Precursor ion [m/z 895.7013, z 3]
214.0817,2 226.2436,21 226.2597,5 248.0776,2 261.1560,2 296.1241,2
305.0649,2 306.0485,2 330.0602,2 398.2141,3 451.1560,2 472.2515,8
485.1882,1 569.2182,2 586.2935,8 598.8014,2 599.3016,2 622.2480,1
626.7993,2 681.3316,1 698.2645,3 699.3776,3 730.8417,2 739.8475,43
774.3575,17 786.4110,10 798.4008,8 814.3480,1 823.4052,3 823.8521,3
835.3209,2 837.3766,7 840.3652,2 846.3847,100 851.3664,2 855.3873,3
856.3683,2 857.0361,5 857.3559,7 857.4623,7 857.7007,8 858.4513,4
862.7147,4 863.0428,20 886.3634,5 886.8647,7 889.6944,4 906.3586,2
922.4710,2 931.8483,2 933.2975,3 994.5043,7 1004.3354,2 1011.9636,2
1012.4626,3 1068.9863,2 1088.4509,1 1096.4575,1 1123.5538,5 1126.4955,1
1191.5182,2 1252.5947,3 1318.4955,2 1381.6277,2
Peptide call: S(+79.97)HEDNPFGGHTDDHHVAAPADHNK
Confidence: 0.90
Next best: none close
Bonds covered: 10 of 23 | Measured neutral mass: 2684.082 Da
Peak identities: y2 261.1560, b2 305.0649, y3 398.2141, b4-H3PO4 451.1560, y11++ 598.8014, y11++ isotope 599.3016, y6 681.3316, y8 823.4052, p-H3PO4+++ 863.0428, p-H2O+++ 889.6944, y9 922.4710, b16++ 931.8483, y19++ 1011.9636, y19++ isotope 1012.4626, y20++ 1068.9863, y21++ 1126.4955

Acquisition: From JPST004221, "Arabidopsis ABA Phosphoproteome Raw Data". The material is from Arabidopsis thaliana. Sample details: strain: Col-0; genotype: wild type; material: root; treatment: abscisic acid (ABA); dose: 50 µM; time: 0 min; extract: phosphopeptide enrichment (HAMMOC). Proteins were proteolysed with trypsin. Data were collected with HCD fragmentation on Q Exactive.